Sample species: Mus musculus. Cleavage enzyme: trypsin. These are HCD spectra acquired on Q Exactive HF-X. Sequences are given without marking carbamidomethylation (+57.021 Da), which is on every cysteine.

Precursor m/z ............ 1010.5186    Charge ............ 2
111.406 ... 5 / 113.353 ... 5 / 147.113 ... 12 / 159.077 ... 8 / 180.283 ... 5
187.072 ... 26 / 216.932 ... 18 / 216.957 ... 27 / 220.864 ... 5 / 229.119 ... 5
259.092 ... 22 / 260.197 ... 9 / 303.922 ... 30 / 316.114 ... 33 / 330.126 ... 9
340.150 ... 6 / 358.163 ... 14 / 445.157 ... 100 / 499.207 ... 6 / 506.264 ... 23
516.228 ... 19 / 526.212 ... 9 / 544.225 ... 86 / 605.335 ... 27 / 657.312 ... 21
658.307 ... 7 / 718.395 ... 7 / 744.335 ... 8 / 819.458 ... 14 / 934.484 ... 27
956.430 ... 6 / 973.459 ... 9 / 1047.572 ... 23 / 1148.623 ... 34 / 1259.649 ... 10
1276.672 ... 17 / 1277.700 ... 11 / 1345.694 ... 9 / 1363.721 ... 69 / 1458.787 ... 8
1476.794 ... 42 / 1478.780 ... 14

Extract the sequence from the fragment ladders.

A precursor at m/z 1010.5186 with charge 2+ means a neutral mass of 2019.023 Da.

y series, C-terminal end first, starting from the mass of water plus a proton (19.018):
y1 147.113: +128.095 = K
y2 260.197: +113.084 = L/I
y4 506.264: +246.067 = a gap consistent with D + M
y5 605.335: +99.071 = V
y7 819.458: +214.123 = a gap consistent with L/I + T
y8 934.484: +115.026 = D
y9 1047.572: +113.088 = L/I
y10 1148.623: +101.051 = T
y11 1276.672: +128.049 = Q
y12 1363.721: +87.049 = S
y13 1476.794: +113.073 = L/I
Remainder from the last y ion to MH+: 543.24 = an open gap

Starting from a proton (1.007), the b series reads from the N-terminus:
b 187.072: +186.065 = a gap consistent with W, or A + D, or E + G
b 316.114: +129.042 = E
b 445.157: +129.043 = E
b 544.225: +99.068 = V
b 657.312: +113.087 = L/I
b 744.335: +87.023 = S
b 973.459: +229.124 = a gap consistent with K + T, or Q + T

So far the sequence reads [gap 186.065]EEVLSQTLD[gap 214.123]V[gap 246.067]LK, with masses in place of the unread parts. Leu and Ile weigh the same, so both are written L.

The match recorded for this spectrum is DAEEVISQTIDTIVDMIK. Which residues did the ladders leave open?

Gap 186.065 -> DA (186.064)
Gap 214.123 -> TI (214.132)
Gap 246.067 -> DM (246.067)
Total: 2019.008 Da calculated, 2019.023 Da from the precursor.

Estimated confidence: probable, 90%
Assigned peaks:
147.113 → y(1) +K
260.197 → y(2) +I
506.264 → y(4) +DM
605.335 → y(5) +V
819.458 → y(7) +TI
934.484 → y(8) +D
1047.572 → y(9) +I
1148.623 → y(10) +T
1276.672 → y(11) +Q
1363.721 → y(12) +S
1476.794 → y(13) +I
187.072 → b(2) +DA
316.114 → b(3) +E
445.157 → b(4) +E
544.225 → b(5) +V
657.312 → b(6) +I
744.335 → b(7) +S
973.459 → b(9) +QT
1259.649 → y(11)-NH3
1345.694 → y(12)-H2O
1458.787 → y(13)-H2O
526.212 → b(5)-H2O
956.430 → b(9)-NH3
159.077 → a(2)
516.228 → a(5)
229.119 → int(EV)
259.092 → int(EE)
340.150 → int(EEV-H2O)
358.163 → int(EEV)